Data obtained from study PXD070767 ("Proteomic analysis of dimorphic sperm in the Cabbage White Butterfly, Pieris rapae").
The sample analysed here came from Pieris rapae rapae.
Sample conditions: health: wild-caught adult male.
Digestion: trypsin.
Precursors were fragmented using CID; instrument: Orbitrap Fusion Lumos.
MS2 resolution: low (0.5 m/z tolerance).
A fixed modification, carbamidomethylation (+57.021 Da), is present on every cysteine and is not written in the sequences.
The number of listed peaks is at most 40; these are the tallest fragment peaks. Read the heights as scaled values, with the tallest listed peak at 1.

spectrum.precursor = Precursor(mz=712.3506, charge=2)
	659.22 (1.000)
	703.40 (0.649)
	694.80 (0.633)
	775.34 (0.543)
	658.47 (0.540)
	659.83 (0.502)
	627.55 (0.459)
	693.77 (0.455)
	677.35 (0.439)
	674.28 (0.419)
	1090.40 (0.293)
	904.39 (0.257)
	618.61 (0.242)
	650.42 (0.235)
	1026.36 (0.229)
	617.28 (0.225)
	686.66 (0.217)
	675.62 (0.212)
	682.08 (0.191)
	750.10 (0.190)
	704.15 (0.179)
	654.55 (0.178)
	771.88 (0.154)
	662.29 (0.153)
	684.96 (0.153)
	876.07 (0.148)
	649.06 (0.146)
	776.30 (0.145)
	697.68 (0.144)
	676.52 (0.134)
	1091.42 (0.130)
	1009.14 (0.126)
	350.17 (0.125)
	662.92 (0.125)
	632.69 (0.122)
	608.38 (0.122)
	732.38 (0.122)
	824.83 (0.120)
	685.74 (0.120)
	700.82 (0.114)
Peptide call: VAYWETGSGNLAR [99%]
Mods: none; Molecular formula: C63H94N18O20; Error: -1.8 ppm; Bond coverage: 7 of 12; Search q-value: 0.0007; Residues the ladder does not order: S8-R13
Peaks accounted for: 617.28 [y6] | 627.55 [y11 2+] | 662.92 [y12 2+] | 674.28 [y7] | 703.40 [p-H2O 2+] | 775.34 [y8] | 776.30 [y8 isotope] | 904.39 [y9] | 1090.40 [y10] | 1091.42 [y10 isotope]